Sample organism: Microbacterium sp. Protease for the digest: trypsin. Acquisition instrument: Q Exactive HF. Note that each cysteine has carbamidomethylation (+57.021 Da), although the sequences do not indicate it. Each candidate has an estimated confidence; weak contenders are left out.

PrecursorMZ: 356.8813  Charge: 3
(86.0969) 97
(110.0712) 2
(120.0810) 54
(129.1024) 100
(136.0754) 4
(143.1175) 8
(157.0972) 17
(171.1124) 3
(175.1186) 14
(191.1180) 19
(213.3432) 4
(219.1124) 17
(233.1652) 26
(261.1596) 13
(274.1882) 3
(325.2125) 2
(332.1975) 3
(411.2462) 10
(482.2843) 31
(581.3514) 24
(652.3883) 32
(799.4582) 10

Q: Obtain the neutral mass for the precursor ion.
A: Neutral mass = 3 × (m/z − 1.00728) = 1067.622 Da.

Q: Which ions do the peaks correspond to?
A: 175.1186 y1+, 274.1882 y2+, 411.2462 y3+, 482.2843 y4+, 581.3514 y5+, 652.3883 y6+, 799.4582 y7+, 157.0972 b2+, 129.1024 a2+, 143.1175 internal-AV-CO, 171.1124 internal-AV, 191.1180 internal-FA-CO, 219.1124 internal-FA, 233.1652 internal-IF-CO, 261.1596 internal-IF, 332.1975 internal-IFA, 86.0969 imm(L/I), 110.0712 imm(H), 120.0810 imm(F)

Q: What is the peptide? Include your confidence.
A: GVIFAVAHVR
Confidence in the match: 99%

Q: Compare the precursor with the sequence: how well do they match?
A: The expected m/z is 356.8819, making the error -1.8 ppm.

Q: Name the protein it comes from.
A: Protease 2 (RSA3_08555, A0A147F8B2, Microbacterium testaceum), residues 499 to 508 (not unique: other genes encoding it, 5).

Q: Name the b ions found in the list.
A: b2.